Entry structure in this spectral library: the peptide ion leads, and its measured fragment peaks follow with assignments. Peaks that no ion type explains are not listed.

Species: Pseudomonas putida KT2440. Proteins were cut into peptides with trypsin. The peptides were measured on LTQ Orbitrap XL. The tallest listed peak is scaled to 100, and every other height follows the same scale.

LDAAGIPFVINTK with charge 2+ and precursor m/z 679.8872
-----
- 120.080  8 <immonium F>
- 200.102  3 <internal AAG>
- 201.123  5 <a2+>
- 229.118  28 <b2+>
- 245.127  3 <internal PF>
- 300.155  22 <b3+>
- 313.186  3 <internal AAGI>
- 315.129  17 <internal DAAG>
- 344.196  13 <y3-H2O+>
- 362.203  14 <y3+>
- 400.219  9 <a5+>
- 409.743  3 <y7++>
- 428.213  24 <b5+>
- 457.280  1 <y4-H2O+>
- 475.285  10 <y4+>
- 574.354  3 <y5+>
- 801.455  3 <y7-NH3+>
- 818.473  100 <y7+>
- 988.579  15 <y9+>
- 1059.617  5 <y10+>
-----
Chance of being right: 0.99